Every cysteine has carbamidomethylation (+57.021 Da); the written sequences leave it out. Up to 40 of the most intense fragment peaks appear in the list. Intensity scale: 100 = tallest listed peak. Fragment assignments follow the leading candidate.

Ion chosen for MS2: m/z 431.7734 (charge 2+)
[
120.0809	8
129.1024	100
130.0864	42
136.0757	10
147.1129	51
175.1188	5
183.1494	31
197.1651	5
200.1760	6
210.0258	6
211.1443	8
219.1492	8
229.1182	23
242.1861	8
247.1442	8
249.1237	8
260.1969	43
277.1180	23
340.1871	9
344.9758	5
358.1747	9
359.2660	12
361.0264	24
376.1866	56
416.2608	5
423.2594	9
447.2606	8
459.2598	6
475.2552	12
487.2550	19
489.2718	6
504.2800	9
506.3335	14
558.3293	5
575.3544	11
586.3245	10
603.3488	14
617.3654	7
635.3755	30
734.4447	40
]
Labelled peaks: 147.11 -> y1 | 260.20 -> y2 | 359.27 -> y3 | 506.33 -> y4 | 635.38 -> y5 | 734.44 -> y6 | 504.28 -> b4 | 603.35 -> b5 | 129.10 -> y1-H2O | 130.09 -> y1-NH3 | 242.19 -> y2-H2O | 617.37 -> y5-H2O | 211.14 -> b2-NH3 | 340.19 -> b3-NH3 | 487.26 -> b4-NH3 | 586.32 -> b5-NH3 | 200.18 -> a2 | 575.35 -> a5 | 423.26 -> p-NH3(2+) | 219.15 -> int(FV-CO) | 229.12 -> int(VE) | 247.14 -> int(FV) | 249.12 -> int(EF-CO) | 277.12 -> int(EF) | 358.17 -> int(VEF-H2O) | 376.19 -> int(VEF) | 475.26 -> int(VEFV) | 489.27 -> int(EFVL) | 120.08 -> imm. F
Interpretation: KVEFVLK (firm, 99%)
Elemental formula: C42H71N9O10
Explained intensity: 85%
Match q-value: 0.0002
From protein: Attractin (ATRN, O75882)
Protein's organism: Homo sapiens
Residues the ladder does not order: none

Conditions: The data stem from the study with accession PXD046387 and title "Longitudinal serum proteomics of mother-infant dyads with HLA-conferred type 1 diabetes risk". The sample comes from Homo sapiens. Recorded for this sample: material: serum; clinical group: HLA-conferred type 1 diabetes risk. Digestion: trypsin. Peptides were fragmented with HCD and the spectra were recorded on Q Exactive HF.